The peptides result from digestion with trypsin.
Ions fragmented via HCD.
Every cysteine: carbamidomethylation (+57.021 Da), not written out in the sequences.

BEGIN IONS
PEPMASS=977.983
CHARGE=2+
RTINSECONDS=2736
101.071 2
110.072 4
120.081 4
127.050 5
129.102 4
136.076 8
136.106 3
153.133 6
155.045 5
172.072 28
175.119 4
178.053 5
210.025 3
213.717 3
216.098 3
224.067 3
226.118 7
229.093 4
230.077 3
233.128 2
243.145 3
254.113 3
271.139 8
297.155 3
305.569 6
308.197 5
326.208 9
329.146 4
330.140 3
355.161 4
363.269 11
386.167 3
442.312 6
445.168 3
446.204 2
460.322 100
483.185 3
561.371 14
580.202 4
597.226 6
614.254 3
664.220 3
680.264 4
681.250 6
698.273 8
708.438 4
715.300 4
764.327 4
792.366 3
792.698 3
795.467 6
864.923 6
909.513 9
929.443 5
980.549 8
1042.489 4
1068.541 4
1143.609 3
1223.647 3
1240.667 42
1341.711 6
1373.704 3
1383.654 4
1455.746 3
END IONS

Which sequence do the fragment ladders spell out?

Precursor: m/z 977.983; charge: 2+; neutral mass: 1953.951 Da.

Series: y; read from: C-terminus; start: water plus a proton (19.018):
y1 153.133: +134.115 = K(+6.02)
y3 363.269: +210.136 = a mass that would fit L/I + P
y4 460.322: +97.053 = P
y5 561.371: +101.049 = T
y6 708.438: +147.067 = F
y7 795.467: +87.029 = S
y8 909.513: +114.046 = N
y9 980.549: +71.036 = A
y10 1143.609: +163.060 = Y
y11 1240.667: +97.058 = P
y12 1341.711: +101.044 = T
y13 1455.746: +114.035 = N
Interval from the last y ion to the full peptide (MH+): 499.21 = an unresolved gap

From a start of one proton (1.007), the b ions read from the N-terminal end:
b2 172.072: +171.065 = a mass that would fit G + N
b3 271.139: +99.067 = V
b4 386.167: +115.028 = D
b6 614.254: +228.087 = a mass that would fit M + P, or N + N
b7 715.300: +101.046 = T

The complement of y 1455.746 lies 114.05 from b 386.167: N

These steps get as far as [171.065 Da]VDNNTPYANSFTP[210.136 Da]K(+6), leaving the gaps open.

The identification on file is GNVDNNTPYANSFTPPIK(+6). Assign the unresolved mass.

171.065 = GN (calculated 171.064)
210.136 = PI (calculated 210.137)
Its calculated mass is 1953.953 Da, and the precursor gives 1953.951.

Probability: 99%
Labelled peaks:
153.133: y1+
363.269: y3+
460.322: y4+
561.371: y5+
708.438: y6+
795.467: y7+
909.513: y8+
980.549: y9+
1143.609: y10+
1240.667: y11+
1341.711: y12+
1455.746: y13+
172.072: b2+
271.139: b3+
386.167: b4+
614.254: b6+
715.300: b7+
136.106: y1-NH3+
442.312: y4-H2O+
1223.647: y11-NH3+
155.045: b2-NH3+
254.113: b3-NH3+
483.185: b5-NH3+
597.226: b6-NH3+
698.273: b7-NH3+
243.145: a3+
216.098: NT internal
229.093: NN internal
230.077: DN internal
308.197: PPI internal
329.146: NVD internal
330.140: NNT internal
445.168: DNNT internal
446.204: PYAN internal
120.081: immonium F
136.076: immonium Y